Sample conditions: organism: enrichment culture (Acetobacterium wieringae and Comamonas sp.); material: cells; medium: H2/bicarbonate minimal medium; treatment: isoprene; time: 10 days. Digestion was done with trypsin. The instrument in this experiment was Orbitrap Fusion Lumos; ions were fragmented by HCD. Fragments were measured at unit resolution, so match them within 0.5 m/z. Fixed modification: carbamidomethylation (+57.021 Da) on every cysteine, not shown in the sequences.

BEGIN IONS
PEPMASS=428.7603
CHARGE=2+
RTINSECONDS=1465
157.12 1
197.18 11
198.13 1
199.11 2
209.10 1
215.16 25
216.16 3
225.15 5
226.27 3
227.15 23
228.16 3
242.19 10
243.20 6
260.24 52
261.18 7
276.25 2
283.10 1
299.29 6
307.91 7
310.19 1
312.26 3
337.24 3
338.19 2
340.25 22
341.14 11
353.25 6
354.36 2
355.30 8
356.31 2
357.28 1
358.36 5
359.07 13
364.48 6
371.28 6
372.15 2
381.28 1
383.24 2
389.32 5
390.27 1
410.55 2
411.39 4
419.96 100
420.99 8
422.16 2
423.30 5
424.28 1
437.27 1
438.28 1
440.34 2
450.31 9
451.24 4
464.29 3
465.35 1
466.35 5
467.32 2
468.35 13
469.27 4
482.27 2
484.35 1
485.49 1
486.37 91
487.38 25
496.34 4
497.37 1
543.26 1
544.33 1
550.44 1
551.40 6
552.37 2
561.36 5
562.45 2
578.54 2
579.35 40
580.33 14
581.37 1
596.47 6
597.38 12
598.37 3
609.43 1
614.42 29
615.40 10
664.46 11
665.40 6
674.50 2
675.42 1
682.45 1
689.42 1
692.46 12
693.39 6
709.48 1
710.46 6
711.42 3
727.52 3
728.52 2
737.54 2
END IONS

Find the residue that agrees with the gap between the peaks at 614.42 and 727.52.
The residue mass of leucine or isoleucine (L/I) is 113.08, which matches the gap of 113.10.

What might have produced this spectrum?
ELKPEIK - confident

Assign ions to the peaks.
260.24 (y2), 389.32 (y3), 486.37 (y4), 614.42 (y5), 727.52 (y6), 468.35 (b4), 597.38 (b5), 242.19 (y2-H2O), 596.47 (y5-H2O), 225.15 (b2-H2O), 353.25 (b3-H2O), 450.31 (b4-H2O), 579.35 (b5-H2O), 692.46 (b6-H2O), 215.16 (a2), 419.96 (p-H2O 2+), 390.27 (y3 isotope), 487.38 (y4 isotope), 598.37 (b5 isotope), 615.40 (y5 isotope), 728.52 (y6 isotope)

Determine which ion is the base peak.
The peak at m/z 419.96 is p-H2O 2+: the whole peptide after loss of water.

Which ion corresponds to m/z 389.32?
It is y3 at m/z 389.32: the last 3 residues (EIK), charge 1+.